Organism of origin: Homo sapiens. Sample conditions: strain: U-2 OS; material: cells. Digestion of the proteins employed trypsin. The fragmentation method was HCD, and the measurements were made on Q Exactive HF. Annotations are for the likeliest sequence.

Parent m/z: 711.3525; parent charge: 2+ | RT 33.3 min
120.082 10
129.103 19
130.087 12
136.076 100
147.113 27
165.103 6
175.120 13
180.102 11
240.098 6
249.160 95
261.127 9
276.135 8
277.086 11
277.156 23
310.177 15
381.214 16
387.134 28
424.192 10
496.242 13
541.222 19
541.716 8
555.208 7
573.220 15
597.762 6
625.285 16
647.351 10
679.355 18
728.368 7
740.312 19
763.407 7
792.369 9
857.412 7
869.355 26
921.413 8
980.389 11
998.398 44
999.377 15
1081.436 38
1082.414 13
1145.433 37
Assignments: y1 +K 147.113 | y6 763.407 | b2 +FQ 276.135 | y1-H2O 129.103 | y1-NH3 130.087 | p-CH4SO++ 679.355 | F immonium 120.082
Peptide: FQM[+15.9949]HVLLNEM[+15.9949]K (fairly confident)
Precursor error: +4.3 ppm
Explained intensity: 13%
From protein: AMP deaminase 2 (AMPD2, Q01433)
Residues: 332-342
Protein's organism: Homo sapiens
Another precursor seems to contribute: YLM[+15.9949]EEDEDAYK (2+, m/z 711.30): b2 277.156 | y2 310.177 | y3 381.214 | b3 424.192 | y4 496.242 | y5 625.285 | y6 740.312 | y7 869.355 | y8 998.398 | y9 1145.433